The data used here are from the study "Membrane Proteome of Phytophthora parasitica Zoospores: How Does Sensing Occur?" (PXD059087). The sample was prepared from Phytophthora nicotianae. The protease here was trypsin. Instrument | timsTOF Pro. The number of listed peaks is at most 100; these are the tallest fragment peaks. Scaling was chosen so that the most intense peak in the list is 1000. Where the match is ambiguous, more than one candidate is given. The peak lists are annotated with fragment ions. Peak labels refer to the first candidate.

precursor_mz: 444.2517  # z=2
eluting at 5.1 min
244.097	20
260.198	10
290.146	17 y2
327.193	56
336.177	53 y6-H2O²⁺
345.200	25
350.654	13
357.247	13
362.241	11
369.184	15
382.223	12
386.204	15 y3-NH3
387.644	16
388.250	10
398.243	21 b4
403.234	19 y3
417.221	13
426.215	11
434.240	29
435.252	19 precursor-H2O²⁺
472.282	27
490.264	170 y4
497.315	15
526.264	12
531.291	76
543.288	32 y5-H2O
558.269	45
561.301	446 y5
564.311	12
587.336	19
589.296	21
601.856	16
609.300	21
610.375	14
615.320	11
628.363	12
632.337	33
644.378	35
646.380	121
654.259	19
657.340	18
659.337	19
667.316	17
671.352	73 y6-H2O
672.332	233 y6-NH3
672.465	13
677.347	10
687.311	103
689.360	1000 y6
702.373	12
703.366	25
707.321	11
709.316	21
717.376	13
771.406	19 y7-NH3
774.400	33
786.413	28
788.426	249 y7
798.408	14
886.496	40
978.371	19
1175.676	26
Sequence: VVQASLDR (near certain)
Modifications: none; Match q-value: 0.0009; Stretches of unproven order: D7-R8